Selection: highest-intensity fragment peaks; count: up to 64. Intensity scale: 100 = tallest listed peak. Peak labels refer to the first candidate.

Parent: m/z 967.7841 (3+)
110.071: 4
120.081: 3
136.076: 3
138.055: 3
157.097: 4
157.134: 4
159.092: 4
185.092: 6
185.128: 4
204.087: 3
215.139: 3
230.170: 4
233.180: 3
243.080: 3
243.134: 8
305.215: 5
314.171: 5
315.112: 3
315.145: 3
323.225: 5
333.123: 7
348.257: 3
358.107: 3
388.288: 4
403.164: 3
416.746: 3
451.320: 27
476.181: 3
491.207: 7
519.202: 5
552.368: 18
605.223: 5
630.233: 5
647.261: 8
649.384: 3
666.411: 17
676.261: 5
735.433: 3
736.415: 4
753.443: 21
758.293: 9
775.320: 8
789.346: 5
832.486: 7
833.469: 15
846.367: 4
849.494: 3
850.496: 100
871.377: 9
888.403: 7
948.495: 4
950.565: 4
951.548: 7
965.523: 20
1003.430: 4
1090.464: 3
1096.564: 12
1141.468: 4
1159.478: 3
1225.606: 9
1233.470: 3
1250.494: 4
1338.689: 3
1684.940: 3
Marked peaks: y1 = 451.32; y2 = 552.37; y3 = 666.41; y4 = 753.44; y5 = 850.50; y6 = 965.52; y7 = 1096.56; y8 = 1225.61; y9 = 1338.69; b3 = 333.12; b4 = 519.20; b5 = 647.26; b7 = 775.32; b8 = 888.40; b9 = 1003.43; b10 = 1090.46; b11 = 1250.49; y3-17 = 649.38; y4-18 = 735.43; y4-17 = 736.42; y5-18 = 832.49; y5-17 = 833.47; y5-18^2+ = 416.75; y6-17 = 948.50; b3-18 = 315.11; b5-17 = 630.23; b7-17 = 758.29; b8-17 = 871.38; b11-17 = 1233.47; a4 = 491.21; internal-PS-28 = 157.10; internal-AI-28 = 157.13; internal-PS = 185.09; internal-AI = 185.13; internal-LE-28 = 215.14; internal-LE = 243.13; internal-LEA = 314.17; internal-WQ = 315.15; internal-C[Carbamidomethyl]LE = 403.16; internal-IDSC[Carbamidomethyl] = 476.18; imm. W = 159.09; intact tag = 305.22
Best candidate: MSNWQGAIDSC[Carbamidomethyl]LEALEMDPSNTK[TMTpro]
Match probability: 0.99
Competing matches: none found
Formula: C115[13C]7H194N30[15N]2O43S3
Theoretical neutral mass: 2900.3315 Da
Precursor error: -0.4 ppm
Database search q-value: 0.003
Order not shown by the fragments: M1-N3, G6-A7, L12-A14

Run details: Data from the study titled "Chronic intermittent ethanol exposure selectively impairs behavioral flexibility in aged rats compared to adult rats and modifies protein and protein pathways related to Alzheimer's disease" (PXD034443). Taxon: Rattus norvegicus. The sample: material: hippocampus; time: aged (70 weeks old at start); tmt mix: ethanol gavage and water gavage rats; fraction: 16. The proteins underwent trypsin digestion. Mass spectrometer: Q Exactive HF.